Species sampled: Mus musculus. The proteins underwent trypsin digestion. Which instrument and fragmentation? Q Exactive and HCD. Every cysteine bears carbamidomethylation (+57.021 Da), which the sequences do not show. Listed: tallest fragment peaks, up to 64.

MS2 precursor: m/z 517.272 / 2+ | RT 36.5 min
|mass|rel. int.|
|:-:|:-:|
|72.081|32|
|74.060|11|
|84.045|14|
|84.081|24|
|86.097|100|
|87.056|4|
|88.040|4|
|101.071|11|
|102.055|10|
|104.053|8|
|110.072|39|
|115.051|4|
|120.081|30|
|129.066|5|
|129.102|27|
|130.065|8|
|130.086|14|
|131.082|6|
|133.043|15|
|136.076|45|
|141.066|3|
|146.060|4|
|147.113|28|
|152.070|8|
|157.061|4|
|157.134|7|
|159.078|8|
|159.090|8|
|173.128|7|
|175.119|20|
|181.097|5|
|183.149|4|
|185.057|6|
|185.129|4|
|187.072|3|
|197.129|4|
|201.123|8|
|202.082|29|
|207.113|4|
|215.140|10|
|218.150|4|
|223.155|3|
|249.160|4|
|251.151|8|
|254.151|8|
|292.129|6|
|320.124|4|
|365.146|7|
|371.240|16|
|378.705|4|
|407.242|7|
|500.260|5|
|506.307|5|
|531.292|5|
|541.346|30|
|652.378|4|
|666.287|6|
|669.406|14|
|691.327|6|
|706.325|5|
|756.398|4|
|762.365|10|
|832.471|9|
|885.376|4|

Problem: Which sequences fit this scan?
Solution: SNYQGLPVR
Match probability: 90%

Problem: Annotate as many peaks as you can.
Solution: 72.081 = imm(V), 84.045 = imm(Q-NH3), 86.097 = imm(L/I), 87.056 = imm(N), 101.071 = imm(Q), 136.076 = imm(Y), 175.119 = y1+, 185.057 = b2-NH3+, 197.129 = internal-PV, 202.082 = b2+, 292.129 = internal-YQ, 365.146 = b3+, 371.240 = y3+, 541.346 = y5+, 652.378 = y6-NH3+, 669.406 = y6+, 832.471 = y7+

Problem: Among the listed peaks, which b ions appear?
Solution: b2 and b3.